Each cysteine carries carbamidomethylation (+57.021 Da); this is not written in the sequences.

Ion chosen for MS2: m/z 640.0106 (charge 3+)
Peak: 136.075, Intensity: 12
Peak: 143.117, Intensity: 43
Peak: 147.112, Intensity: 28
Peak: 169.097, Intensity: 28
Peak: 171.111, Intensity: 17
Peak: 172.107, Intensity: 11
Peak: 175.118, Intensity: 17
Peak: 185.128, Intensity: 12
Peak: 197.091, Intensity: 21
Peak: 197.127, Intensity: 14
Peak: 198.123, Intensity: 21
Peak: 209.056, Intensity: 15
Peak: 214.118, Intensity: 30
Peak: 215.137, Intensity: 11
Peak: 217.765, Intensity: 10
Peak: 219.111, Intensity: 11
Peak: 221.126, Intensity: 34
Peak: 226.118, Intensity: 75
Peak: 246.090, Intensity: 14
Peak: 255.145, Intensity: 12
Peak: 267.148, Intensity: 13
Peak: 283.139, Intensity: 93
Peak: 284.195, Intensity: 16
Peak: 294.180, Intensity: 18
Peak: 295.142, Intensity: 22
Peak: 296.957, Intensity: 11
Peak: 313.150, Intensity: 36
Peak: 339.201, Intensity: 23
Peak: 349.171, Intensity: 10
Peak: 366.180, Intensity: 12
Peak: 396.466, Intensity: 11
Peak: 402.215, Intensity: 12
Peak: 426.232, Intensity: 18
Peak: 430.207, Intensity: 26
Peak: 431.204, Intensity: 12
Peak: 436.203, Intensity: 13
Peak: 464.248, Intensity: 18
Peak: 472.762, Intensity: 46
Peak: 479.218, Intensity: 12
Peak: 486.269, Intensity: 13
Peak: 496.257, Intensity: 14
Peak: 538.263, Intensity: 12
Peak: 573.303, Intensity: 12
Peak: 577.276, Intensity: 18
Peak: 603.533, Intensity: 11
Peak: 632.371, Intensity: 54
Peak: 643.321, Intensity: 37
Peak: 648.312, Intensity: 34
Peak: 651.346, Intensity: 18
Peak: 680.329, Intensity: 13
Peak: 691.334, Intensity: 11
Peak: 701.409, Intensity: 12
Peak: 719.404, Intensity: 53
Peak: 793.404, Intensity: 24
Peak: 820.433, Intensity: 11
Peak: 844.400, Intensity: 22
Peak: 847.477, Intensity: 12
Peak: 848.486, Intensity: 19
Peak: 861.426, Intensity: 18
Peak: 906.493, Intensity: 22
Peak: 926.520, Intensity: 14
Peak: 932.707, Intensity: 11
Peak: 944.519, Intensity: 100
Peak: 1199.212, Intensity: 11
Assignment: VNPGQFFALPQSPQLFK (confident)
Modifications: none
Calculated mass: 1917.0149 Da
Share of listed intensity explained: 57%
Bonds covered: 10 of 16
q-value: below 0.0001
From protein: Aspartate--tRNA(Asp/Asn) ligase (aspS, A0A0K2GA72)
Order taken from the database: V1-N2, P3-Q5, F7-A8, P13-L15
Explained peaks: 944.519: y8; 283.139: int PGQ; 632.371: y5; 719.404: y6; 472.762: y8(2+); 643.321: b6; 313.150: int PQS; 648.312: int PGQFFA; 214.118: b2; 147.112: y1; 430.207: int PGQF; 339.201: int LPQ; 844.400: b8-17; 197.091: b2-17; 426.232: int LPQS; 577.276: int PGQFF; 861.426: b8; 464.248: y8-17(2+); 294.180: y2; 651.346: int PQSPQL; 496.257: b5; 926.520: y8-18; 486.269: int PQLF; 847.477: y7; 479.218: b5-17; 538.263: int PQSPQ; 366.180: int FFA; 701.409: y6-18

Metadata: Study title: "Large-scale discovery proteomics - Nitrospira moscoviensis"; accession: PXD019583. The specimen is from Nitrospira moscoviensis. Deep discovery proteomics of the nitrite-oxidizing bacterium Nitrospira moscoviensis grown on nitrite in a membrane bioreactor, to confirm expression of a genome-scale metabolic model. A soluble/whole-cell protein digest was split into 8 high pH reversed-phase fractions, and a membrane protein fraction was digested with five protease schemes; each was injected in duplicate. The sample: run type: fraction series; strain: M-1; genome: NZ_CP011801.1; material: cells; medium: NOB mineral salts medium with nitrite; setting: membrane bioreactor, steady state; extract: soluble protein fraction, high pH reversed-phase fractionated; fraction: high pH fraction 8. Digestion enzyme: trypsin. Mass spectrometer: Q Exactive.